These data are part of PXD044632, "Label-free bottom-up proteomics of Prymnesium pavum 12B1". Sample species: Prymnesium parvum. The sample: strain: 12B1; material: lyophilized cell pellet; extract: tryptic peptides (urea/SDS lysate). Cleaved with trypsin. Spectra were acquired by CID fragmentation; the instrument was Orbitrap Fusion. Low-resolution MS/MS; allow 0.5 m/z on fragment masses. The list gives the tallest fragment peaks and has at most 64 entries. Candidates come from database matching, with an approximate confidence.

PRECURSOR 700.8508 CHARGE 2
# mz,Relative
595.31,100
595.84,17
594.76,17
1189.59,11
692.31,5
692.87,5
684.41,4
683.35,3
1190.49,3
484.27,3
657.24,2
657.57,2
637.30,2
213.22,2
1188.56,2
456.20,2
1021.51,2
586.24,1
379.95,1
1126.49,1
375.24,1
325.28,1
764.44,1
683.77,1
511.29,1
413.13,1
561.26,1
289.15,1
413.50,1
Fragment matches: [(375.24, "y3"), (561.26, "y5"), (594.76, "y11 2+")]
Candidate peptides:
- IVPAEQDSGEVTR - 90%
Mods: none | Formula: C58H97N17O23 | Taxon: Prymnesium parvum | Stretches of unproven order: I1-V2, P3-S8, G9-E10, V11-R13